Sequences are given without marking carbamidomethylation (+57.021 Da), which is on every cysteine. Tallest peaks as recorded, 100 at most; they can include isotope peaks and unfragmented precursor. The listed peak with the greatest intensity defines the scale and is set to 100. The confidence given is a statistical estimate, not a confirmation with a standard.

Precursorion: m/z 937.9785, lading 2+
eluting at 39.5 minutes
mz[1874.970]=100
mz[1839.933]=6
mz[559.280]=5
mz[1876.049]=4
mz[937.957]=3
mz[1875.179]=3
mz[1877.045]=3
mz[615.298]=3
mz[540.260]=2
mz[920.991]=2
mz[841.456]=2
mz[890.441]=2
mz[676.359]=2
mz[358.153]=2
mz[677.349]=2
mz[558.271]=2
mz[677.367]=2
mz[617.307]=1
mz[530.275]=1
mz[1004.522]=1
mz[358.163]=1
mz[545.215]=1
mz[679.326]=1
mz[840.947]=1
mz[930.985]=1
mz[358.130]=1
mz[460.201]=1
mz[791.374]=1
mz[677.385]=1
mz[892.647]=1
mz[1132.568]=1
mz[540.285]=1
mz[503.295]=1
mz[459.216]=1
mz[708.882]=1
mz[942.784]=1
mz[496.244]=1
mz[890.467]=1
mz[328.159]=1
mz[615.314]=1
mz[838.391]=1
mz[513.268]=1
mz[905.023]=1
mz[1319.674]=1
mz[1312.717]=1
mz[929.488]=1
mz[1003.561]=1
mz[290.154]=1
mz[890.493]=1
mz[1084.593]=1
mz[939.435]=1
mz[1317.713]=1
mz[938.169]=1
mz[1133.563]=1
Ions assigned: {"676.36": "y5", "791.37": "y6", "890.44": "y7", "1132.57": "y9", "1317.71": "y11", "708.88": "y12^2", "840.95": "y14^2", "358.15": "b3", "558.27": "b5", "615.30": "b6", "1084.59": "b10", "1312.72": "b12", "540.26": "b5-H2O", "530.28": "a5", "677.37": "y5 13C", "1133.56": "y9 13C"}
Top candidate: GHYTVGKEIVDLCLDR
Reliability: 0.90
Modifications: only the fixed ones | Calculated monoisotopic mass: 1873.9356 Da | Backbone bonds with an ion: 10 of 15 | Order not shown by the fragments: G1-H2, E8-I9, C13-R16

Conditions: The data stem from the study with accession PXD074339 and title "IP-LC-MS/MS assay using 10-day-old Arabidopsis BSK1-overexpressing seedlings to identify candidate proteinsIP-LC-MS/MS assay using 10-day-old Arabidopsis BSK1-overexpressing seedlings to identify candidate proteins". The sample material stems from Arabidopsis thaliana. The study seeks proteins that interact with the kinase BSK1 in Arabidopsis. Recorded for this sample: material: seedlings; time: 10 days; extract: anti-GFP immunoprecipitation. Proteins were proteolysed with trypsin. Mass spectrometer timsTOF Pro, fragmentation CID.